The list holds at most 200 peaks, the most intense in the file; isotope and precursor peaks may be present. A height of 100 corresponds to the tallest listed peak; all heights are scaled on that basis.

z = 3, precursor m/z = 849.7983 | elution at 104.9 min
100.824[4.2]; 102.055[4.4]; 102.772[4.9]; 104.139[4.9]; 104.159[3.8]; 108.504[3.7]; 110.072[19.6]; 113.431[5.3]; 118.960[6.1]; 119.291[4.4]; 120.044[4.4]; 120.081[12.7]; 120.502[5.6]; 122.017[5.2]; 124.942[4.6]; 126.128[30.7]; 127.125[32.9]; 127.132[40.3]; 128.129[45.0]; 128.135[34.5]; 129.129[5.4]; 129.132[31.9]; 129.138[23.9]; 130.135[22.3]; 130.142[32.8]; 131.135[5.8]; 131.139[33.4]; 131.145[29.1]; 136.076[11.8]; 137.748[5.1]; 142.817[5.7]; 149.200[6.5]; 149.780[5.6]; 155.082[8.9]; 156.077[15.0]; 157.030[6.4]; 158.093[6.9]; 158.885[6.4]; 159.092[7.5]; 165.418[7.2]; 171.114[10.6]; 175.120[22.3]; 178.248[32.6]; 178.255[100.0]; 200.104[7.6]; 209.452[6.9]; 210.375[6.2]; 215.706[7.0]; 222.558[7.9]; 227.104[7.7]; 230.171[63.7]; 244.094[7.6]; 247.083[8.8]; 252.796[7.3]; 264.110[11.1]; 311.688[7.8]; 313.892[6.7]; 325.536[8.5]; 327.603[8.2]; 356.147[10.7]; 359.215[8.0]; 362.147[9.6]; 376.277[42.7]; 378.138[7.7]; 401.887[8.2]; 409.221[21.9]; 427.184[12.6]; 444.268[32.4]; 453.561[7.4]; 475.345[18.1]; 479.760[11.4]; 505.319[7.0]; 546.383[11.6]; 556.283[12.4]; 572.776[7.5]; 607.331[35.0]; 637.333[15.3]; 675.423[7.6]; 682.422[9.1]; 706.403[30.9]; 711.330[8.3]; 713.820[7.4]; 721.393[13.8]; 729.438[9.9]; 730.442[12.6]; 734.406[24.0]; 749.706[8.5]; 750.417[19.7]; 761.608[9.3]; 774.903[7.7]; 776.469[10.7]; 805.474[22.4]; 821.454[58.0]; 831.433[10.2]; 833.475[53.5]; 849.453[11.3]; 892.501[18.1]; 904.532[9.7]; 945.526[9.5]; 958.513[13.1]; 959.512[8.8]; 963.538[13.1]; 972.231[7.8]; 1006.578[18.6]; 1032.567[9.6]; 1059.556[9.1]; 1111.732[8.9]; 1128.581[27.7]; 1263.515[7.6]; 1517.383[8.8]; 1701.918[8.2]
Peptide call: [TMT6plex]-AW[Trp->Kynurenin]SGVVPEEALAEAQTEAVK[TMT6plex] - 35%
What each peak is:
  376.28 y1
  475.35 y2
  546.38 y3
  675.42 y4
  776.47 y5
  904.53 y6
  734.41 b5
  833.48 b6
  805.47 a6
  102.06 imm. E
  159.09 imm. W
  230.17 whole tag
  126.13 tag reporter
  127.13 tag reporter
  127.13 tag reporter
  128.13 tag reporter
  128.14 tag reporter
  129.13 tag reporter
  129.13 tag reporter
  129.14 tag reporter
  130.14 tag reporter
  130.14 tag reporter
  131.14 tag reporter
  131.14 tag reporter
  131.15 tag reporter

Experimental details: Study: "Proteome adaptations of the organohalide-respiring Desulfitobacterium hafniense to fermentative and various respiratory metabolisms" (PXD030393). In terms of species, the sample is from Desulfitobacterium hafniense DCB-2. The sample: strain: DCB-2; material: cells; extract: OFF-Gel peptide fraction; fraction: 01. enzyme=trypsin. MS instrument: Orbitrap Fusion Lumos | fragmentation: HCD.